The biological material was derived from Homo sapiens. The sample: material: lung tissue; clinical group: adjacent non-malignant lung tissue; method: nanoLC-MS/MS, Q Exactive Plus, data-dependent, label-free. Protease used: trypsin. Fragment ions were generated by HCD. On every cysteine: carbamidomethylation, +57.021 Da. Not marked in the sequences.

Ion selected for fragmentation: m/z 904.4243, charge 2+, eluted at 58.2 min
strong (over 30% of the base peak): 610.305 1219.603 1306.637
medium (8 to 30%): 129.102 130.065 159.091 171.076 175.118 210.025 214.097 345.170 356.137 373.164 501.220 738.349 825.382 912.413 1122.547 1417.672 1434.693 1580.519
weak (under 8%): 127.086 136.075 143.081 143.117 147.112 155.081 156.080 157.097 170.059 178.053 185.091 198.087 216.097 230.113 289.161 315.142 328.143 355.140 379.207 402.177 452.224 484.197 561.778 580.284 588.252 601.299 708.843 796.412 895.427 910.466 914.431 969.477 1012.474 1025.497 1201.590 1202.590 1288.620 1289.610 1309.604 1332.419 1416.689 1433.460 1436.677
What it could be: {"WWQSPPLSSGTQYNR with an M+1 precursor": "90%"}
Monoisotopic mass: 1805.8485 Da
Share of listed intensity explained: 74%
Species: Homo sapiens
Fragment annotation: [(136.075, "imm. Y"), (157.097, "internal-SP-CO"), (159.091, "imm. W"), (175.118, "y1"), (185.091, "internal-SP"), (198.087, "internal-QS-H2O"), (216.097, "internal-QS"), (230.113, "internal-TQ"), (289.161, "y2"), (315.142, "internal-WQ"), (345.170, "a2"), (373.164, "b2"), (402.177, "internal-WQS"), (452.224, "y3"), (484.197, "b3-NH3"), (501.220, "b3"), (561.778, "y10 2+"), (580.284, "y4"), (588.252, "b4"), (601.299, "y11-H2O 2+"), (610.305, "y11 2+"), (708.843, "y13-H2O 2+"), (738.349, "y6"), (825.382, "y7"), (912.413, "y8"), (1025.497, "y9"), (1122.547, "y10"), (1201.590, "y11-H2O"), (1202.590, "y11-H2O isotope"), (1219.603, "y11"), (1288.620, "y12-H2O"), (1289.610, "y12-NH3"), (1306.637, "y12"), (1416.689, "y13-H2O"), (1417.672, "y13-NH3"), (1434.693, "y13")]